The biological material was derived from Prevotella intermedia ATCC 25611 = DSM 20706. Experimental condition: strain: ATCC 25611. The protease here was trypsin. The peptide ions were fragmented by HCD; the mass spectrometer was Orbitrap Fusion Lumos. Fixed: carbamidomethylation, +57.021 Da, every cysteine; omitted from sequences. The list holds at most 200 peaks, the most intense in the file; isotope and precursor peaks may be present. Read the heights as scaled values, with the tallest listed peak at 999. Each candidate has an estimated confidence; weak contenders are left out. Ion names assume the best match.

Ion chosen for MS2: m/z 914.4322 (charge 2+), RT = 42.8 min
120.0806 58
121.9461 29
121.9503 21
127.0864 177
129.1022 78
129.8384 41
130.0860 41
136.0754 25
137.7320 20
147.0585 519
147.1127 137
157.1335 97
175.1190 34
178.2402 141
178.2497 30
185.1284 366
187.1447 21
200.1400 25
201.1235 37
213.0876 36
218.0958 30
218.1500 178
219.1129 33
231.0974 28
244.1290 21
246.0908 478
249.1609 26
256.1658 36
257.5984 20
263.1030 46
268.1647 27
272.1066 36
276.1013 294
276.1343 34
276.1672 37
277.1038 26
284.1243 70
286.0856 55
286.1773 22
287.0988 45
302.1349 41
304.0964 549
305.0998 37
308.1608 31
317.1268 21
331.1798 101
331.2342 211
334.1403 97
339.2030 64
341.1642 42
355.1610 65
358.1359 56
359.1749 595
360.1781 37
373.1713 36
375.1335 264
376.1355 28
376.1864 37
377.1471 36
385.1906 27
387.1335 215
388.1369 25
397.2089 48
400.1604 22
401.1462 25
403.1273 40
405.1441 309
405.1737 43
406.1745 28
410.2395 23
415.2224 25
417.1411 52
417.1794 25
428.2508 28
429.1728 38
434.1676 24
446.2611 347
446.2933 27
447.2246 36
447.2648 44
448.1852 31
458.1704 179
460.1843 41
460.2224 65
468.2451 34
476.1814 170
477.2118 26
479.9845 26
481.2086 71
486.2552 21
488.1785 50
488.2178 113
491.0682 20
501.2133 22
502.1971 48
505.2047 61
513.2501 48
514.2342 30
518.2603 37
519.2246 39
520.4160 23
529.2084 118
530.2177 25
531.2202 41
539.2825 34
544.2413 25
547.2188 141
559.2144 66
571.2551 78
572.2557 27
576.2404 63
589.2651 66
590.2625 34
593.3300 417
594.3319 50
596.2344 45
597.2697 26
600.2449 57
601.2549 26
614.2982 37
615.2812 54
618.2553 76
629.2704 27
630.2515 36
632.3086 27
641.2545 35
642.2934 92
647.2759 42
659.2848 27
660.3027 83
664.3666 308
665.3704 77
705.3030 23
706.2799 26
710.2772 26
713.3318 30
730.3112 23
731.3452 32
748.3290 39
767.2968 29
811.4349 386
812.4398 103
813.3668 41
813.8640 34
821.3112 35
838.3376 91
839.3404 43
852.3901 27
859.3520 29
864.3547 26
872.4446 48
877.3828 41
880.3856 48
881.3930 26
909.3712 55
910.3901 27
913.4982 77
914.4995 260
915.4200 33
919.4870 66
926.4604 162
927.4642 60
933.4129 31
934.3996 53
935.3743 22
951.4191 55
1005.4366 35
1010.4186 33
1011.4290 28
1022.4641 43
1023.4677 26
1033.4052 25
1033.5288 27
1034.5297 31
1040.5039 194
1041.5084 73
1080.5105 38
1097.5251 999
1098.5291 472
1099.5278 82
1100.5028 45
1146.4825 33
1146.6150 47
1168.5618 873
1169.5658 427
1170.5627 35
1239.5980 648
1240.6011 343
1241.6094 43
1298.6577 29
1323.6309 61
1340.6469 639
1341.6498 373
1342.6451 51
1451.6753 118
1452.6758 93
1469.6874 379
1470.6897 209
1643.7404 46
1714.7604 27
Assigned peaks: none made
Ranking: unknown
Observed mass: 1826.850 Da